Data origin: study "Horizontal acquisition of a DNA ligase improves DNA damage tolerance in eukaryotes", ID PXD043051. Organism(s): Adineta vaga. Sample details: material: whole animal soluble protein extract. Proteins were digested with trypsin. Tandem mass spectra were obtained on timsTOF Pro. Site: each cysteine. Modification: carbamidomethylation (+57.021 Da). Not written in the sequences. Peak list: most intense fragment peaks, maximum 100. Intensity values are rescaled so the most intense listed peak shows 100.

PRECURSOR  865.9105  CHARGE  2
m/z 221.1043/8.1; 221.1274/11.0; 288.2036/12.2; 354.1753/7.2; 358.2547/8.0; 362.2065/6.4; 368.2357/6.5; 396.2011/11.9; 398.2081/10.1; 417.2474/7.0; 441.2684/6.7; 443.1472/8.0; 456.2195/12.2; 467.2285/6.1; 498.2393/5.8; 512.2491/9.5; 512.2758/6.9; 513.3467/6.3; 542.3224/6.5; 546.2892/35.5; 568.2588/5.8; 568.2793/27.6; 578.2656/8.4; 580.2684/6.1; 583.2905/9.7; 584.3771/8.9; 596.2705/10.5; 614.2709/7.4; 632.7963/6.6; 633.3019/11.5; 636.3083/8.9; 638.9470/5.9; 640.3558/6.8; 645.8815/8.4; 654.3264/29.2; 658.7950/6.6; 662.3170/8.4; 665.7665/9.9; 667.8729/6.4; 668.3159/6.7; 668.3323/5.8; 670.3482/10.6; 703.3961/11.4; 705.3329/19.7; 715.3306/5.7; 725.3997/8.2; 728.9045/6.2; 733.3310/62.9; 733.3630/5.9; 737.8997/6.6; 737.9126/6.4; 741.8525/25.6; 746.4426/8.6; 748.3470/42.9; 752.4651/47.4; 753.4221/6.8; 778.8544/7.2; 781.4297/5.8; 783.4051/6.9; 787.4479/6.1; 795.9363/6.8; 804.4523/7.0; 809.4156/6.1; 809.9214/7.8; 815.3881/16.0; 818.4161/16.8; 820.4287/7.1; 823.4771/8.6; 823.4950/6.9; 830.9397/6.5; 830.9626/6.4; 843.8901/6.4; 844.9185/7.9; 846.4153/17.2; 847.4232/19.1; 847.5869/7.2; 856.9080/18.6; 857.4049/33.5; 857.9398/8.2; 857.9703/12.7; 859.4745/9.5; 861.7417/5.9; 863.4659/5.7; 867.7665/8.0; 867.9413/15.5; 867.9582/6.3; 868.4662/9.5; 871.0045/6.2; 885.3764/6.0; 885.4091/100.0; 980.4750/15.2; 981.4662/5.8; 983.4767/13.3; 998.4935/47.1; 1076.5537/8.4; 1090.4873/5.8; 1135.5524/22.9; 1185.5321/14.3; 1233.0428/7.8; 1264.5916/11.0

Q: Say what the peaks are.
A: 221.1274: a2; 288.2036: y2; 417.2474: y3; 467.2285: b4; 546.2892: y4; 568.2793: y9++; 578.2656: b5-H2O; 596.2705: b5; 632.7963: y10++; 668.3159: y11++; 705.3329: a6; 733.3310: b6; 741.8525: y12++; 748.3470: y6; 778.8544: b13++; 815.3881: y13++; 818.4161: a7; 846.4153: b7; 856.9080: parent-H2O++; 857.4049: parent-NH3++; 885.4091: y7; 980.4750: y8-H2O; 981.4662: y8-NH3; 983.4767: b8; 998.4935: y8; 1135.5524: y9; 1185.5321: b10; 1264.5916: y10

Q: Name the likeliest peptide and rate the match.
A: TFFAEHLHSDEEIR
Chance of being right: 0.99

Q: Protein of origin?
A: Acireductone dioxygenase (EDS130_LOCUS11982, A0A814CMA5, Adineta ricciae), residues 83 to 96 (shared; other genes: 1).